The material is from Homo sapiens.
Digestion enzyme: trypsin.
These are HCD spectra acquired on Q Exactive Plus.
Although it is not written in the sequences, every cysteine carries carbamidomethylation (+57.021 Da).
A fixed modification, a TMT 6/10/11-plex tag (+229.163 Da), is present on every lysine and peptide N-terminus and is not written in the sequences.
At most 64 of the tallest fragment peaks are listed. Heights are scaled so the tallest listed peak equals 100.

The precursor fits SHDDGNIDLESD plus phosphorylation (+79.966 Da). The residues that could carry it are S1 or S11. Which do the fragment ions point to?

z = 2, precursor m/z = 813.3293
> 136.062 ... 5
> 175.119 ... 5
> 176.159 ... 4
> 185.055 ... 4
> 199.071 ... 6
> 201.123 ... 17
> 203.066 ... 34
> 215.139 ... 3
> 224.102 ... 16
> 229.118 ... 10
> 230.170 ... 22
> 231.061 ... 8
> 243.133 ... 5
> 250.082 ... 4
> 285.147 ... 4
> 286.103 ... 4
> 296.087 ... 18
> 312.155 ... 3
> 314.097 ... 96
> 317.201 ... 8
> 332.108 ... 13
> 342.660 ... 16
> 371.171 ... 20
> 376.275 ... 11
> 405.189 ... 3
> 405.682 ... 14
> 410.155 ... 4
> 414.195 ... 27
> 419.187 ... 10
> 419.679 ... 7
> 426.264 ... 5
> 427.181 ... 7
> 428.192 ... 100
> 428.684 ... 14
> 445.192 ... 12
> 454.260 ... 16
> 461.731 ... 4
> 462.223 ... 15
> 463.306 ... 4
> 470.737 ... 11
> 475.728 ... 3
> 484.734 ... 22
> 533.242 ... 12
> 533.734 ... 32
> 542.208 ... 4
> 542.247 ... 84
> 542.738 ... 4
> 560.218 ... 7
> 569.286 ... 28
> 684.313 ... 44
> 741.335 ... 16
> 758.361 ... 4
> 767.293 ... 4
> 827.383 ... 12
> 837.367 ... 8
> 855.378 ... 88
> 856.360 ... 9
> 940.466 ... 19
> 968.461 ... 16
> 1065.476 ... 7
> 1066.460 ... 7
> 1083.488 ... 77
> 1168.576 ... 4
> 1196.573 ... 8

b6(2+) at 428.192, b8(2+) at 542.247 and b6 at 855.378: consistent with S11, not with S1. The modification is placed on S11, which gives SHDDGNIDLES(ph)D.

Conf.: 99%
Assignments: 428.192 [b6(2+)]; 855.378 [b6]; 542.247 [b8(2+)]; 1083.488 [b8]; 684.313 [b4]; 203.066 [y2-H3PO4]; 533.734 [b8-NH3(2+)]; 569.286 [b3]; 230.170 [cleaved tag]; 484.734 [b7(2+)]; 940.466 [a7]; 201.123 [ID-CO internal]; 454.260 [b2]; 968.461 [b7]; 741.335 [b5]; 332.108 [y3-H3PO4]; 533.242 [b8-H2O(2+)]; 827.383 [a6]; 445.192 [y4-H3PO4]; 419.187 [b6-H2O(2+)]; 229.118 [ID internal]; 231.061 [DD internal]; 1196.573 [b9]; 837.367 [b6-H2O]; 317.201 [b1]; 419.679 [b6-NH3(2+)]; 1065.476 [b8-H2O]; 560.218 [y5-H3PO4]; 1066.460 [b8-NH3]; 426.264 [a2]; 243.133 [LE internal]; 1168.576 [a9]; 215.139 [LE-CO internal]; 475.728 [b7-H2O(2+)]